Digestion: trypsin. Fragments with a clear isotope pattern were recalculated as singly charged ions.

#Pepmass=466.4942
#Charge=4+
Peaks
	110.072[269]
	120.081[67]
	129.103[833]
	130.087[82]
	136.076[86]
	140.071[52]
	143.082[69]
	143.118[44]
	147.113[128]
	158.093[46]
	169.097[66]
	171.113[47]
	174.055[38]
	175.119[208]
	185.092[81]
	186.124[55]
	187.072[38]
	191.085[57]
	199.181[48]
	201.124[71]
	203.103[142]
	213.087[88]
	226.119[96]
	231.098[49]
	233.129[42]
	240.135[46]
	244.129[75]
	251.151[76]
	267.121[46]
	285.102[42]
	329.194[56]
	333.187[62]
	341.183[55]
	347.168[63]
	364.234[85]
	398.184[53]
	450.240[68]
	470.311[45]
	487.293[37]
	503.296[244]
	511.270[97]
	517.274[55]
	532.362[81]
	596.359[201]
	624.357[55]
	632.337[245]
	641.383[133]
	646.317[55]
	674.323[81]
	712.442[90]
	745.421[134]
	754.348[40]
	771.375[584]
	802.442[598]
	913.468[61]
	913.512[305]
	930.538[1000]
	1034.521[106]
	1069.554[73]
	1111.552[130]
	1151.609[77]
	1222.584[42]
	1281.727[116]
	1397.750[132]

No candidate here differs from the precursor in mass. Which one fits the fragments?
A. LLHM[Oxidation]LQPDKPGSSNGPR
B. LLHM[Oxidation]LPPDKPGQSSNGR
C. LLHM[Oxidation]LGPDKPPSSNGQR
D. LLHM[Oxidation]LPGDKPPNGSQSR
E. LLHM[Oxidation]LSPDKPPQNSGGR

LLHM[Oxidation]LQPDKPGSSNGPR, listed as A. Ion types: b and y; matched: 9 for A, 4 for B, 5 for C, 5 for D and 4 for E.

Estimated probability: 0.99
Marked peaks: y1 = 175.119 | y3 = 329.194 | y7 = 674.323 | y8 = 771.375 | y9^2+ = 450.240 | y11 = 1111.552 | b3 = 364.234 | b4 = 511.270 | b5 = 624.357 | y1-17 = 158.093 | y8-17 = 754.348 | y12-17 = 1222.584 | a2 = 199.181 | a5 = 596.359 | internal-PDK = 341.183 | internal-LHM[Oxidation] = 398.184 | Imm-H = 110.072